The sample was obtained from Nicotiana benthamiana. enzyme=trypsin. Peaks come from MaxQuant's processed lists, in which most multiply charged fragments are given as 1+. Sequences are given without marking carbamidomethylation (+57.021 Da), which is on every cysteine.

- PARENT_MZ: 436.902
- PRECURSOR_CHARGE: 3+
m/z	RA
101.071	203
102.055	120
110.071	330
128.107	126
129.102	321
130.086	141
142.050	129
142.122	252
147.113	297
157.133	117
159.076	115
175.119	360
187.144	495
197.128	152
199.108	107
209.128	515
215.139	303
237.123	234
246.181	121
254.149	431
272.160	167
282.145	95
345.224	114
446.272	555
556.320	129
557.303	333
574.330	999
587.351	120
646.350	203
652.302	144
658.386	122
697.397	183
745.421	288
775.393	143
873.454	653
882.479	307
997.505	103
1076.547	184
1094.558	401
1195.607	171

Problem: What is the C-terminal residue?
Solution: It is lysine (K).

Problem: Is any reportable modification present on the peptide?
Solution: None.

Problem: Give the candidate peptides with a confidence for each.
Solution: ITPDHSAAAAQVK, firm, 99%

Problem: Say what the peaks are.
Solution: 147.113 [y1 +K], 246.181 [y2 +V], 587.351 [y6], 658.386 [y7 +A], 745.421 [y8 +S], 882.479 [y9 +H], 997.505 [y10 +D], 1094.558 [y11 +P], 1195.607 [y12 +T], 215.139 [b2 +IT], 129.102 [y1-H2O], 130.086 [y1-NH3], 1076.547 [y11-H2O], 197.128 [b2-H2O], 187.144 [a2], 101.071 [immonium Q], 110.071 [immonium H]

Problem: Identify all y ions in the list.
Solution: y1, y2, y6, y7, y8, y9, y10, y11 and y12.

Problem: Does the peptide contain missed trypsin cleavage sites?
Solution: Missed sites: 0.